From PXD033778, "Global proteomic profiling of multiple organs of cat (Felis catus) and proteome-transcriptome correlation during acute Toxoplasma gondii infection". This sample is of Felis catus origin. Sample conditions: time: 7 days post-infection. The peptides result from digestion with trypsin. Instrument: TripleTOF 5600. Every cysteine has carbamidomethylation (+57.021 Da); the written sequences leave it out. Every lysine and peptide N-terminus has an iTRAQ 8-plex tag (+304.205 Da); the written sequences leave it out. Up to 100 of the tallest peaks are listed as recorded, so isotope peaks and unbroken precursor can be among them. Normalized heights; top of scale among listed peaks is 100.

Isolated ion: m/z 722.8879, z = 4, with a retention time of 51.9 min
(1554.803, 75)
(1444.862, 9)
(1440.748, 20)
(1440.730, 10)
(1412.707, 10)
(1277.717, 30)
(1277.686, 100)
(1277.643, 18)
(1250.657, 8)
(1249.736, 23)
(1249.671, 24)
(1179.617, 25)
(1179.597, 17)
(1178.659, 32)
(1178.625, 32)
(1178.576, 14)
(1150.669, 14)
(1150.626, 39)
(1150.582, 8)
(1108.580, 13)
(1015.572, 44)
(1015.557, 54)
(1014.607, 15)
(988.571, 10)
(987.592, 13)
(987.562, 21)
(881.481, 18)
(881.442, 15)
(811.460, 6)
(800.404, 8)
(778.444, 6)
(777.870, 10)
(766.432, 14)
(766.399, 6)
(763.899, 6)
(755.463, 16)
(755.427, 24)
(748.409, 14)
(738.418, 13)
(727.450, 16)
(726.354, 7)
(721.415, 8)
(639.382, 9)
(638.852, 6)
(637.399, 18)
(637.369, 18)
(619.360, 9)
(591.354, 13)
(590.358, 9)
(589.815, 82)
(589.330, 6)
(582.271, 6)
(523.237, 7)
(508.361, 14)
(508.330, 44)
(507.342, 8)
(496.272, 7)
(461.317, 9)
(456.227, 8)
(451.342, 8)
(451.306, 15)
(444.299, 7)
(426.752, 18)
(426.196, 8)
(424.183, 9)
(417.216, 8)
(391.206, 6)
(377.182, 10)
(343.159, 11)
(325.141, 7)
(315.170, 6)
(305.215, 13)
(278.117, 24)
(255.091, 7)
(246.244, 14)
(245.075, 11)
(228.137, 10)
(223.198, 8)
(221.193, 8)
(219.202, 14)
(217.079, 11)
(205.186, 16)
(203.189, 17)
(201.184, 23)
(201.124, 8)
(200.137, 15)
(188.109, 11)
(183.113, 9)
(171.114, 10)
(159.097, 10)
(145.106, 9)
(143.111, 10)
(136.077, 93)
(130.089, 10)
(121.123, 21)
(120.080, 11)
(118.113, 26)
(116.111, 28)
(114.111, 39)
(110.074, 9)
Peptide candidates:
  RFFPYYVYNIIGGLDEEGK - very high
Chemical formula: C123[13C]14H202N30[15N]2O36 | Calculated mass: 2887.5370 Da | Precursor error: -5.0 ppm | Share of listed intensity explained: 49% | Bonds covered: 13 of 18 | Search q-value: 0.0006 | Source protein: Proteasome subunit beta (PSMB1, A0ABI7YW95) | Protein positions: 128-146 | Protein's organism: Felis catus | Observed mass: 2887.522 Da | Stretches of unproven order: G12-L14, G18-K19
Assignments: 114.111 reporter ion, 116.111 reporter ion, 118.113 reporter ion, 136.077 Y immonium, 343.159 GGLD internal, 377.182 VYN internal, 424.183 PYY internal, 426.752 b4^2, 461.317 b1, 508.330 y2, 589.815 b6^2, 590.358 b2-H2O, 591.354 b2-NH3, 619.360 y3-H2O, 637.369 y3, 727.450 a3, 738.418 b3-NH3, 748.409 y4-H2O, 755.463 b3, 766.432 y4, 881.442 y5, 987.562 a5, 988.571 a5 M+1, 1015.572 b5, 1108.580 y8, 1150.626 a6, 1178.625 b6, 1277.686 b7, 1440.748 b8, 1554.803 b9